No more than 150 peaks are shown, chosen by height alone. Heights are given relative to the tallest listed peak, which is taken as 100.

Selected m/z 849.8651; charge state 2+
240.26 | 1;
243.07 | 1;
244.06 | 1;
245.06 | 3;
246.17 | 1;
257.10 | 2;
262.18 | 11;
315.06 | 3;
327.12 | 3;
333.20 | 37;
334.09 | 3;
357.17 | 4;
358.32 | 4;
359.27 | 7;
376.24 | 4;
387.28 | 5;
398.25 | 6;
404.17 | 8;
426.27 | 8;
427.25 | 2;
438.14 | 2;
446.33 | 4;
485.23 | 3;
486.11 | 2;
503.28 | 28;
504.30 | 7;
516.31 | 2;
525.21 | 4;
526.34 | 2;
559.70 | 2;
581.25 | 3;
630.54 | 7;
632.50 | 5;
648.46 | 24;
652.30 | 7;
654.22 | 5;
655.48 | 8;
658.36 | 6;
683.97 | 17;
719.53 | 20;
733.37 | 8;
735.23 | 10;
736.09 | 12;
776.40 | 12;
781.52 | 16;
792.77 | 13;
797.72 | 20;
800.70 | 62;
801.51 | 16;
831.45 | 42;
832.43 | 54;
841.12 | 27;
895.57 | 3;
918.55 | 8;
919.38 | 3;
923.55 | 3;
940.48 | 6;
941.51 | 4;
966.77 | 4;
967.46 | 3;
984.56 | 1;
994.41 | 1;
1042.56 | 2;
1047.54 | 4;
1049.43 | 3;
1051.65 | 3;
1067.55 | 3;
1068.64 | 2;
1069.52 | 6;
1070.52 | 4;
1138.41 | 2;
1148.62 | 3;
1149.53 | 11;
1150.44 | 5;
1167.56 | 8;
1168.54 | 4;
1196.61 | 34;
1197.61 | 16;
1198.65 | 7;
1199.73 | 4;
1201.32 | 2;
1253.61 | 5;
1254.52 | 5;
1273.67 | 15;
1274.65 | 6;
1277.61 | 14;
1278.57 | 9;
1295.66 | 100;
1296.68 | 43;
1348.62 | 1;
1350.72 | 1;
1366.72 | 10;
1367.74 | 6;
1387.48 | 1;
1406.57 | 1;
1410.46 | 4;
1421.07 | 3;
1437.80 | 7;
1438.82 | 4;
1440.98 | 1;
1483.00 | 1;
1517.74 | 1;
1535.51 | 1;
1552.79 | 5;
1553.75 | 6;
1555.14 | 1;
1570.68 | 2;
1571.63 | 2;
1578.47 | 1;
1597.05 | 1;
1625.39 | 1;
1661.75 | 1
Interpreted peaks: y4 = 446.33 | y5 = 503.28 | y6 = 632.50 | y7 = 733.37 | y9 = 918.55 | y10 = 1069.52 | y12 = 1295.66 | y12 2+ = 648.46 | y13 = 1366.72 | y13 2+ = 683.97 | y14 2+ = 719.53 | y15 2+ = 776.40 | b3 = 333.20 | b4 = 404.17 | b7 = 781.52 | b8 = 895.57 | b10 = 1067.55 | b11 = 1196.61 | b12 = 1253.61 | b15 = 1552.79 | y5-H2O = 485.23 | y12-H2O = 1277.61 | y13-H2O = 1348.62 | b4-NH3 = 387.28 | b10-H2O = 1049.43 | a4 = 376.24 | y2 or b2 = 262.18 | prec-H2O 2+ = 841.12 | y5 13C = 504.30 | y9 13C = 919.38 | b10 13C = 1068.64 | y10 13C = 1070.52 | b11 13C = 1197.61 | b12 13C = 1254.52 | y12 13C = 1296.68 | y13 13C = 1367.74 | b15 13C = 1553.75
Rank 1: FNAAPEENATEGPSDK plus a sodium ion in place of a proton (+21.982 Da), site not determined (strong, 90%)
Organism: Saccharomyces cerevisiae | Observed mass: 1697.716 Da

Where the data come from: Source species: Saccharomyces cerevisiae. The study asks whether the histone H3K4 methyltransferase complex SET1C/COMPASS interacts with and methylates the SWI/SNF remodeler subunit Snf2 in vivo. GFP-tagged Snf2 was affinity-purified with GFP nanobodies from wild-type and set1 deletion yeast strains (three biological replicates each, plus untagged controls), and co-purifying proteins and modifications were identified by LC-MS/MS. Sample details: material: Snf2-GFP affinity purification; extract: GFP nanobody pull-down, in-gel trypsin digest. Protease for the digest: trypsin. The measurements were made on Orbitrap Fusion. Fragment m/z values are accurate only to about 0.5.